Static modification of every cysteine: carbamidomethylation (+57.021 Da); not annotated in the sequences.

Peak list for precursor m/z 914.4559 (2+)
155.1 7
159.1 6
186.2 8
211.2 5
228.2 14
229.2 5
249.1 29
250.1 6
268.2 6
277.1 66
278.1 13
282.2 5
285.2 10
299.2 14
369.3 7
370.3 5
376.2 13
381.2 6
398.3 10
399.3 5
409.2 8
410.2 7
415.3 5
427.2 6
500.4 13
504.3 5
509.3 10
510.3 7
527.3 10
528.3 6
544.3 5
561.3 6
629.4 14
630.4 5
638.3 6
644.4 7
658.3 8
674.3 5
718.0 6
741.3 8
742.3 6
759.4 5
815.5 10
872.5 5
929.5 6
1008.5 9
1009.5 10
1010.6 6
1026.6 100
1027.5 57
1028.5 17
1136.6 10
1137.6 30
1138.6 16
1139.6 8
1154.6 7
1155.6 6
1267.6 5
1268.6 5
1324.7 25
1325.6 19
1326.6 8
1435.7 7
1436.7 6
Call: FEVQGLQPNGEEMTLK[Label:13C(6)15N(2)], 99%
Mods: a heavy SILAC label on K16; Elemental formula: C73[13C]6H126N18[15N]2O27S; Calculated monoisotopic mass: 1826.8964 Da; Precursor mass error: +0.5 ppm; Explained intensity: 68%; Source protein: Ubiquitin-like modifier-activating enzyme 1 (UBA1, P22314)
Peak identities: y1 (155.1) | a2 (249.1) | y2 (268.2) | b2 (277.1) | y3 (369.3) | b3 (376.2) | y4 (500.4) | b4 (504.3) | b5-NH3 (544.3) | b5 (561.3) | y5 (629.4) | y5 13C (630.4) | b6 (674.3) | y6-NH3 (741.3) | y7 (815.5) | y8 (929.5) | y9-H2O (1008.5) | y9-NH3 (1009.5) | y9-NH3 13C (1010.6) | y9 (1026.6) | y9 13C (1027.5) | y10-H2O (1136.6) | y10-NH3 (1137.6) | y10-NH3 13C (1138.6) | y10 (1154.6) | y10 13C (1155.6) | y11 (1267.6) | y11 13C (1268.6) | y12 (1324.7) | y12 13C (1325.6) | y13-NH3 (1435.7) | y13-NH3 13C (1436.7)

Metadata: The sample originates from Homo sapiens. Data were collected on Orbitrap Fusion. Fragment masses are of low resolution, good to about 0.5 m/z.